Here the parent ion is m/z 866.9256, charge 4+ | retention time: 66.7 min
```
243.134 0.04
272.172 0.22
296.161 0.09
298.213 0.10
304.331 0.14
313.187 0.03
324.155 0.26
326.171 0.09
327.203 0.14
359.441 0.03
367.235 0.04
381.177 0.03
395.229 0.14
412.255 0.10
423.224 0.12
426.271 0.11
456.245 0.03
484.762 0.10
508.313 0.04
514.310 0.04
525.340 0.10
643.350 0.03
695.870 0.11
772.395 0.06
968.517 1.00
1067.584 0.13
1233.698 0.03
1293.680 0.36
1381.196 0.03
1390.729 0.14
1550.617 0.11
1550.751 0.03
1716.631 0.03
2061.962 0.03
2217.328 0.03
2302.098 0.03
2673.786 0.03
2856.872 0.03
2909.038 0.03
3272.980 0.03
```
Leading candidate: VVVNIEDSNDNRPVFTDC(cam)PPEVPVEENKPR - 0.90
Mods: carbamidomethylation on C18
Calculated mass: 3463.6678 Da
Precursor error: +1.6 ppm
Intensity explained: 83%
Neutral mass: 3463.673 Da
Residues whose order the peaks leave open: E6-D17, P20-E21, P23-V24, N27-K28, P29-R30
Fragment ions: [(968.517, "y8"), (1293.680, "y11"), (324.155, "int(PPE)"), (272.172, "y2"), (1390.729, "y12"), (327.203, "int(VNI)"), (395.229, "b4-17"), (1067.584, "y9"), (423.224, "int(PPEV)"), (426.271, "int(VVNI)"), (695.870, "y12^2"), (484.762, "y8^2"), (412.255, "b4"), (525.340, "b5"), (298.213, "b3"), (326.171, "int(PEV)"), (772.395, "y6"), (243.134, "int(IE)"), (508.313, "b5-17"), (514.310, "y4"), (643.350, "y5"), (313.187, "int(VVN)"), (1550.751, "y13"), (456.245, "int(VNIE)")]

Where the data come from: The digesting enzyme was trypsin. Analysis was carried out on Q Exactive.